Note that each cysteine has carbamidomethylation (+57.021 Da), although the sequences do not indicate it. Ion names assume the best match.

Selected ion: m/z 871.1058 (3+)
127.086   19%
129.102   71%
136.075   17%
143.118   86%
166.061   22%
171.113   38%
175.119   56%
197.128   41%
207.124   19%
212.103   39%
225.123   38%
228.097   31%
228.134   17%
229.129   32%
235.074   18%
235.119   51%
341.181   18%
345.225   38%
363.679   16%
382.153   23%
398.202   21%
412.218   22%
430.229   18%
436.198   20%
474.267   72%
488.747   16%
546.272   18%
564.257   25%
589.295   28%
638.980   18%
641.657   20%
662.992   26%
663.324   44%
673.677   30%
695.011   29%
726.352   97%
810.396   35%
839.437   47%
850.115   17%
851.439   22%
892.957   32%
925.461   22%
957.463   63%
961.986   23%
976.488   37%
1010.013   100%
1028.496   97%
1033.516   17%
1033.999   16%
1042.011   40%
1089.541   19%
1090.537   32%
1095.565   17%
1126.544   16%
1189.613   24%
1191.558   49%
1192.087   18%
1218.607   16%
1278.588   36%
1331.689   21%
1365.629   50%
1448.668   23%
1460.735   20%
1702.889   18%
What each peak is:
- 143.12: a2+
- 171.11: b2+
- 175.12: y1+
- 341.18: b4-H2O+
- 345.23: y3+
- 363.68: y6++
- 382.15: internal PHM[+15.9949]
- 398.20: b5-H2O+
- 474.27: y4+
- 488.75: y8++
- 589.30: y5+
- 726.35: y6+
- 839.44: y7+
- 851.44: y14++
- 976.49: y8+
- 1010.01: y17-CH4SO++
- 1042.01: y17++
- 1089.54: y18-H2O++
- 1090.54: y9+
- 1218.61: y10+
- 1331.69: y11+
- 1460.74: y12+
Ranking:
1) AVSTGLPHM[+15.9949]IQELQNHIHDEGLR	99%
Calculated monoisotopic mass: 2610.2973 Da
Error: -0.6 ppm
Bond coverage: 14 of 22
Organism: Homo sapiens
Order not shown by the fragments: A1-V2, S3-L6, P7-M9, I10-Q11, G21-L22

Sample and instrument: The sample was prepared from Homo sapiens. Sample details: clinical group: histologically normal; time: fetal; material: ovary; extract: basic reversed-phase peptide fractionation; method: basic reversed-phase fractionation, LTQ Orbitrap Elite; fraction: 01. Proteolysis: trypsin. Precursor fragmentation: HCD.